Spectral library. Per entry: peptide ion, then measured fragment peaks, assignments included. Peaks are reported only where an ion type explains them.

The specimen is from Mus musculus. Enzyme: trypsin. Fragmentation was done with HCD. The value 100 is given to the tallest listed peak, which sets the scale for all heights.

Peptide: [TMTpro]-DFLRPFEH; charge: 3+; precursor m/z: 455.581
120.081  9 "immonium F" / 156.077  100 "y1" / 217.134  3 "internal PF-CO"
245.129  2 "internal PF" / 265.125  2 "y4 2+" / 267.109  7 "y2-H2O"
285.120  4 "y2" / 374.172  3 "internal PFE" / 417.262  2 "internal FLR"
418.752  9 "b4 2+" / 420.242  20 "b1" / 432.188  2 "y3"
449.578  4 "precursor-H2O 3+" / 464.247  1 "y7-H2O 2+" / 467.278  1 "b5 2+"
473.252  9 "y7 2+" / 511.231  1 "y4-H2O" / 529.241  9 "y4"
539.316  2 "a2" / 540.813  11 "b6 2+" / 567.311  12 "b2"
605.333  55 "b7 2+" / 668.316  3 "y5-NH3" / 680.396  3 "b3"
685.343  4 "y5" / 798.427  5 "y6" / 819.470  4 "b4-NH3"
945.496  8 "y7"
Assignment confidence: 99%

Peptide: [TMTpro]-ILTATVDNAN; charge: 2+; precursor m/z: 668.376
145.097  3 "internal TA-CO" / 155.081  7 "internal TA-H2O" / 173.092  4 "internal TA"
173.128  16 "internal TV-CO" / 186.087  14 "y2-H2O" / 187.071  16 "y2-NH3"
201.123  10 "internal TV" / 202.082  3 "internal DN-CO" / 204.098  21 "y2"
215.103  7 "internal VD" / 230.077  24 "internal DN" / 301.114  23 "y3-NH3"
305.214  8 "cleaved tag" / 316.150  14 "internal TVD" / 318.141  3 "y3"
329.146  9 "internal VDN" / 387.187  4 "internal ATVD" / 390.304  12 "a1"
400.183  6 "internal VDNA" / 416.141  11 "y4-NH3" / 418.299  50 "b1"
433.167  3 "y4" / 503.388  2 "a2" / 515.209  4 "y5-NH3"
531.383  62 "b2" / 614.420  21 "b3-H2O" / 632.430  64 "b3"
659.862  9 "precursor-NH3 2+" / 675.472  7 "a4" / 685.457  18 "b4-H2O"
703.467  94 "b4" / 776.520  7 "a5" / 786.505  99 "b5-H2O"
804.515  100 "b5" / 875.589  4 "a6" / 885.573  32 "b6-H2O"
903.584  17 "b6" / 1000.597  2 "b7-H2O" / 1018.611  60 "b7"
1115.628  3 "b8-NH3" / 1132.654  14 "b8" / 1203.689  2 "b9"
Assignment confidence: 99%

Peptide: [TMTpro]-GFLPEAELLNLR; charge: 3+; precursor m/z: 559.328
120.081  3 "immonium F" / 158.092  2 "y1-NH3" / 173.092  5 "internal EA-CO"
175.119  11 "y1" / 199.108  22 "internal PE-CO" / 199.180  2 "internal LL-CO"
201.087  6 "internal EA" / 227.103  40 "internal PE" / 227.175  1 "internal LL"
228.134  3 "internal LN" / 271.177  3 "y2-NH3" / 280.130  1 "internal PEA-H2O"
288.203  4 "y2" / 298.140  11 "internal PEA" / 305.214  5 "cleaved tag"
341.219  3 "internal LLN" / 362.236  12 "b1" / 385.219  4 "y3-NH3"
402.246  15 "y3" / 427.182  8 "internal PEAE" / 481.310  17 "a2"
509.305  73 "b2" / 515.330  31 "y4" / 518.794  3 "y9-H2O 2+"
527.799  9 "y9 2+" / 540.267  1 "internal PEAEL" / 594.394  15 "a3"
622.389  100 "b3" / 628.414  28 "y5" / 739.442  3 "y6-H2O"
740.436  1 "y6-NH3" / 757.456  27 "y6" / 820.489  1 "a5"
828.493  43 "y7" / 848.484  11 "b5" / 919.523  4 "b6"
939.526  5 "y8-H2O" / 957.536  21 "y8" / 1048.563  6 "b7"
1054.589  18 "y9"
Assignment confidence: 99%

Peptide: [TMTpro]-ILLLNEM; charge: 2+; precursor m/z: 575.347
150.058  10 "y1" / 199.181  3 "internal LL-CO" / 216.098  8 "internal NE-CO"
226.082  11 "internal NE-H2O" / 227.175  3 "internal LL" / 228.134  8 "internal LN"
244.093  16 "internal NE" / 261.090  22 "y2-H2O" / 279.101  3 "y2"
305.214  4 "cleaved tag" / 357.176  3 "internal LNE" / 375.133  2 "y3-H2O"
376.117  2 "y3-NH3" / 390.304  7 "a1" / 393.144  3 "y3"
418.299  24 "b1" / 531.383  49 "b2" / 616.472  3 "a3"
644.467  100 "b3" / 729.557  3 "a4" / 757.551  41 "b4"
843.596  3 "a5" / 871.594  18 "b5" / 1000.637  5 "b6"
Assignment confidence: 99%

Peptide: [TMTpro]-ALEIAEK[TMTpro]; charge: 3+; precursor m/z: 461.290
157.134  2 "internal IA-CO" / 173.092  7 "internal AE-CO" / 185.129  2 "internal IA"
201.087  6 "internal AE" / 226.164  2 "y1 2+" / 281.680  9 "y2-H2O 2+"
305.215  5 "cleaved tag" / 348.257  2 "a1" / 376.252  14 "b1"
451.320  39 "y1" / 489.336  19 "b2" / 562.352  8 "y2-H2O"
580.362  34 "y2" / 590.383  6 "a3" / 618.377  100 "b3"
633.390  2 "y3-H2O" / 651.400  26 "y3" / 703.469  3 "a4"
713.452  1 "b4-H2O" / 731.462  23 "b4" / 764.484  2 "y4"
802.500  6 "b5"
Assignment confidence: 99%

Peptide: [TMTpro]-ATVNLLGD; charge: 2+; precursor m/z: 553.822
171.113  5 "internal LG" / 191.066  4 "y2" / 199.181  2 "internal LL-CO"
214.119  3 "internal VN" / 227.176  1 "internal LL" / 304.150  4 "y3"
376.252  6 "b1" / 459.289  4 "b2-H2O" / 477.300  13 "b2"
548.374  1 "a3" / 558.357  2 "b3-H2O" / 576.368  15 "b3"
662.415  2 "a4" / 690.410  100 "b4" / 775.500  6 "a5"
803.494  52 "b5" / 916.578  1 "b6"
Assignment confidence: 99%